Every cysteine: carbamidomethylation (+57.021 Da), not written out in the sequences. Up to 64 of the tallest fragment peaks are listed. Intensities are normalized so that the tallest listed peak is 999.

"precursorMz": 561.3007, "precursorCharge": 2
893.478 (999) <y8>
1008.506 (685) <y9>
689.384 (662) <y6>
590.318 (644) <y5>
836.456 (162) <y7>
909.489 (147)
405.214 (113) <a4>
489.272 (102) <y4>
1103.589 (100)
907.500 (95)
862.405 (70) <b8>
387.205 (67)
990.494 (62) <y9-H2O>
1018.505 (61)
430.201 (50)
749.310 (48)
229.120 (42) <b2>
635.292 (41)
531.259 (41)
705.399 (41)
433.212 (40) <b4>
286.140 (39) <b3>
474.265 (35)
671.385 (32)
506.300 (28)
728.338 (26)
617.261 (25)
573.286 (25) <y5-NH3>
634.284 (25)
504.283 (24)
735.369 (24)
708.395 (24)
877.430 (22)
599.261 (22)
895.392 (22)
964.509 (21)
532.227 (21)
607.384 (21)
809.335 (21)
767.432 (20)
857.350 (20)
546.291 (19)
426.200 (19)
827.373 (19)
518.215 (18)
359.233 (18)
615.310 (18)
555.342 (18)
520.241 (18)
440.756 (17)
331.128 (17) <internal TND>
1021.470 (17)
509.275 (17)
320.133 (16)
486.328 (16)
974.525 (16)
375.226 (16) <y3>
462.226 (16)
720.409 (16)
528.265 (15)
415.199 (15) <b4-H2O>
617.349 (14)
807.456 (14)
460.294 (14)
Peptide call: LDGFVTNDIK
Certainty: 99%
Runners-up: none
Molecular formula: C50H80N12O17; Calculated mass: 1120.5764 Da; Precursor error: +9.3 ppm; Matched intensity: 72%; Bonds covered: 8 of 9; Measured neutral mass: 1120.587 Da

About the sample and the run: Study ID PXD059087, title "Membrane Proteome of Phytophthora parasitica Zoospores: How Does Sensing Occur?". Organism: Phytophthora nicotianae. Recorded for this sample: material: zoospore flagella membrane fraction; time: zoospore stage; medium: V8 liquid medium, then 2% water agar for 7 days, zoospores released in water; extract: membrane-enriched (Mem-PER), SDS-PAGE gel band in-gel tryptic digest. Proteins were digested with trypsin. Measured on timsTOF Pro.